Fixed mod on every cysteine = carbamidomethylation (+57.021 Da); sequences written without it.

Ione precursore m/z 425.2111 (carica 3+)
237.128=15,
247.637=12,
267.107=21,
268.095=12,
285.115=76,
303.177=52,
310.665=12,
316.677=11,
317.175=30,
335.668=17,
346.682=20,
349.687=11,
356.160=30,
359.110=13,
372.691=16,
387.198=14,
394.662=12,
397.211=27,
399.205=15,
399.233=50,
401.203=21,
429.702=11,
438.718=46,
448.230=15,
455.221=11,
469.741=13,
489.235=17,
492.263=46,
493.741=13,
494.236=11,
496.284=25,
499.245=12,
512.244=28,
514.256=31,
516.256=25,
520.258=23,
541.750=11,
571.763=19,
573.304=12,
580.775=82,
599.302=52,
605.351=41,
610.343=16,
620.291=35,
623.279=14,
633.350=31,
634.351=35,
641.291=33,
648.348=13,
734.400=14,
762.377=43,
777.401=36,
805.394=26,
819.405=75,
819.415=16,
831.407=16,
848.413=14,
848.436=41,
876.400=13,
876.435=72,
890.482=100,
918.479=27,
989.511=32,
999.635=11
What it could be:
- LERPHEGVAHE, probability 0.99
Theoretical neutral mass: 1272.6211 Da
Error: -7.5 ppm
Backbone bonds with an ion: 9 of 10
Assignments:
y2-H2O 267.107
y2 285.115
b5 2+ 317.175
y3 356.160
b6-H2O 2+ 372.691
b3 399.233
b7-H2O 2+ 401.203
y4 455.221
y5-H2O 494.236
b4 496.284
y5 512.244
y9 2+ 516.256
internal-ERPH 520.258
y10-H2O 2+ 571.763
y10 2+ 580.775
a5 605.351
y6-H2O 623.279
b5 633.350
y6 641.291
b6 762.377
b7 819.415
a8 890.482
b8 918.479
b9 989.511

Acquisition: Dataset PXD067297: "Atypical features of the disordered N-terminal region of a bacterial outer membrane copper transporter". Sample organism: Caulobacter vibrioides NA1000. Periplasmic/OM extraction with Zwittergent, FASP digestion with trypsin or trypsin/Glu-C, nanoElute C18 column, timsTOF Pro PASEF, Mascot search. Recorded for this sample: strain: NA1000; medium: PYE. For digestion, trypsin was used. Run on timsTOF Pro.